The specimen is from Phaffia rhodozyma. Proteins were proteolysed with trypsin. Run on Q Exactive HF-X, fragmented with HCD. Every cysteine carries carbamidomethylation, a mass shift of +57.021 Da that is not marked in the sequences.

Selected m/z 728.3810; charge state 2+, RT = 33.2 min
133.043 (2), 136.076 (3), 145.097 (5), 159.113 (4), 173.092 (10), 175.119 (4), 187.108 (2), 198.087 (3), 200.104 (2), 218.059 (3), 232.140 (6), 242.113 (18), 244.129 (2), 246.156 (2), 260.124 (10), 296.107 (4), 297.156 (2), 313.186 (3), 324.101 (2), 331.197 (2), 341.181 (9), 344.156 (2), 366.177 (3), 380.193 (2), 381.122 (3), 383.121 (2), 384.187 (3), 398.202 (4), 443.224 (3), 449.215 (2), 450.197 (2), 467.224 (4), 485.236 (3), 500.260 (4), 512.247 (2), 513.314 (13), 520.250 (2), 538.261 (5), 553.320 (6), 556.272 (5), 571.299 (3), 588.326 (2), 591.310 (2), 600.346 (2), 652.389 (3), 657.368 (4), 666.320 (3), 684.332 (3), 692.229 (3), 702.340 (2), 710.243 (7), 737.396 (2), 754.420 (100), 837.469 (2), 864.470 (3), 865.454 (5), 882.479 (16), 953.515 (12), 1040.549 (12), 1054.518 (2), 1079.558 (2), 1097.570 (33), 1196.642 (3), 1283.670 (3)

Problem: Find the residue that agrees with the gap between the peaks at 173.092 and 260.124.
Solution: Here the gap is 87.032, a match for serine (S) with its residue mass of 87.032.

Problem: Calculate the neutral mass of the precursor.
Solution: 1454.747 Da; that is (m/z − 1.00728) times 2.

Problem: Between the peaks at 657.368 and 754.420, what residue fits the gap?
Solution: The gap equals 97.052 and corresponds to proline (P), which has a residue mass of 97.053.

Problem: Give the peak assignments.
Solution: y1 +R 175.119 | y2 +G 232.140 | y5 +PAL 513.314 | y6 +S 600.346 | y7 +G 657.368 | y8 +P 754.420 | y9 +Q 882.479 | y10 +A 953.515 | y11 +S 1040.549 | y12 +G 1097.570 | y13 +V 1196.642 | y14 +S 1283.670 | b2 +TA 173.092 | b3 +S 260.124 | b8 702.340 | y8-NH3 737.396 | y9-H2O 864.470 | y9-NH3 865.454 | y12-H2O 1079.558 | b3-H2O 242.113 | b4-H2O 341.181 | b5-H2O 398.202 | b6-H2O 485.236 | b7-H2O 556.272 | b8-H2O 684.332 | a2 145.097 | internal SV-CO 159.113 | internal SV 187.108 | internal AQ 200.104 | internal SVG 244.129 | internal AQP 297.156 | internal GSAQ 344.156 | internal SAQP 384.187

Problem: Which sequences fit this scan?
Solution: TASVGSAQPGSPALGR
Confidence: 99%
Could also be: none in contention

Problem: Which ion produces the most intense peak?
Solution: Identity of m/z 754.420: y8 - the last 8 residues (PGSPALGR), charge 1+.

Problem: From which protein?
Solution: uridine/cytidine kinase (A0A0F7SQ17), residues 26 to 41.

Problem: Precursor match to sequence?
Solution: Against the calculated m/z of 728.3812, the error is -0.2 ppm.